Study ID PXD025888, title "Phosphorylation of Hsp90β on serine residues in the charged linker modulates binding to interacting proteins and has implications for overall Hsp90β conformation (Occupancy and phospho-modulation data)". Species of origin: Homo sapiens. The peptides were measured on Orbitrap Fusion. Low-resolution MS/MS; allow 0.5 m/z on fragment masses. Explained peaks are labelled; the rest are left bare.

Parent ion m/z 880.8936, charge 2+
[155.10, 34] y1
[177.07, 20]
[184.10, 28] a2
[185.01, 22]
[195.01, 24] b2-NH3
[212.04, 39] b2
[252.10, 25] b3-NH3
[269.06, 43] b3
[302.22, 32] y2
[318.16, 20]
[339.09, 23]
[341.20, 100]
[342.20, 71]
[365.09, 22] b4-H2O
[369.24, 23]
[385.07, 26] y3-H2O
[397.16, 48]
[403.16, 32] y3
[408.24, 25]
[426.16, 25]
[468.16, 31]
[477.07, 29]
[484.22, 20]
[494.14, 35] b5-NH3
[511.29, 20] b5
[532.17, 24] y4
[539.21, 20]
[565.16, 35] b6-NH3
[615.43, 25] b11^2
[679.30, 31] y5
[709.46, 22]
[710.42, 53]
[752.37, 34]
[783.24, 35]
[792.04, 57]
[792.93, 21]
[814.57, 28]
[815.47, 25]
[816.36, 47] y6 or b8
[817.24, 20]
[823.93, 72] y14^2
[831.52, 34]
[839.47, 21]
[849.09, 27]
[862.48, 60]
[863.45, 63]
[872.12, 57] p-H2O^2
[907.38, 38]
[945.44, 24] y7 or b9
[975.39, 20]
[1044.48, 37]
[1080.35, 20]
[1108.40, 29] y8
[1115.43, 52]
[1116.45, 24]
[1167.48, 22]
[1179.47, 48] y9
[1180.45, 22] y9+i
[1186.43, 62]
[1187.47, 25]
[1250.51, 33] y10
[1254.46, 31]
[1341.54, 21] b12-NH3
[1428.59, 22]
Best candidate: NPGNQAAYEHFETM(+15.99)K(+8.01) - 0.99
Elemental formula: C69[13C]6H109N19[15N]2O26S
Calculated monoisotopic mass: 1759.7715 Da
Share of listed intensity explained: 38%
Taxon: Homo sapiens
Order not fixed by the main ion series: N4-Q5, Y8-H10